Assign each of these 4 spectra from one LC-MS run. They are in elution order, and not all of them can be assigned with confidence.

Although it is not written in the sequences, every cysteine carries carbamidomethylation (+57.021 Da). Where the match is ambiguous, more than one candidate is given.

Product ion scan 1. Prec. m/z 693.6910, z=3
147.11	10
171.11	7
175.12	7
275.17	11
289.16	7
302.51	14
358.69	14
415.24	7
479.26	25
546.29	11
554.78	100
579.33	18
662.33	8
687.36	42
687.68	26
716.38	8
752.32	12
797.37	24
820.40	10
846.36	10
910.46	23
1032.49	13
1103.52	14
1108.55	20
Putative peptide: unknown

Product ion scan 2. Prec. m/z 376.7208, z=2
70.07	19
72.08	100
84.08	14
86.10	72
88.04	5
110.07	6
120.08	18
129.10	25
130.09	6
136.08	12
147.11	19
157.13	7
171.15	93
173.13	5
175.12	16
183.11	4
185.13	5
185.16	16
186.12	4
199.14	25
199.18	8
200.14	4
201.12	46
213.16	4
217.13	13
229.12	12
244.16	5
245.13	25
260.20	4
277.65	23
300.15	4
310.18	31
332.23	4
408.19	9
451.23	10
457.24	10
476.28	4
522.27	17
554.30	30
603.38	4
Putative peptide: no confident match

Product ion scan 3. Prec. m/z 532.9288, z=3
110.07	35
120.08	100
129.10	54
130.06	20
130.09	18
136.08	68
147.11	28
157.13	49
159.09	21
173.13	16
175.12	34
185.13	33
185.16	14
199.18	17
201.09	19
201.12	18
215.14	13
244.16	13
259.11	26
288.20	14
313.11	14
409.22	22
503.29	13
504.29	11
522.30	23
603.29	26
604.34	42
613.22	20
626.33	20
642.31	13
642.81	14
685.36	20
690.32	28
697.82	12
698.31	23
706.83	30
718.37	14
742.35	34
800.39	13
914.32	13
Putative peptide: none found

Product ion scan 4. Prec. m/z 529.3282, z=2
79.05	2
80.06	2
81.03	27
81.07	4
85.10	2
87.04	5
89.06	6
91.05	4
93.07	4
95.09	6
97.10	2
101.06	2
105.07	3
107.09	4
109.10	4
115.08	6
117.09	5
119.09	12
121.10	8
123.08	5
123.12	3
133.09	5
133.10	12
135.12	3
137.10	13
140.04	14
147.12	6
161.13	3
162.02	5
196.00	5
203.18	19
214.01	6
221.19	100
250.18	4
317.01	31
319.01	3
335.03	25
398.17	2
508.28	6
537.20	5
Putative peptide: no peptide assigned

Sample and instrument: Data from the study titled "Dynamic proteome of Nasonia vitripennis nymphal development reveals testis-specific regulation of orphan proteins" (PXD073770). The biological material was derived from Nasonia vitripennis. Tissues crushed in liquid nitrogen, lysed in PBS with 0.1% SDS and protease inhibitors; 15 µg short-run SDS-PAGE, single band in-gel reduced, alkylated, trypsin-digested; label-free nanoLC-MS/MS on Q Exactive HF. Digestion was done with trypsin. Mass spectrometer: Q Exactive HF.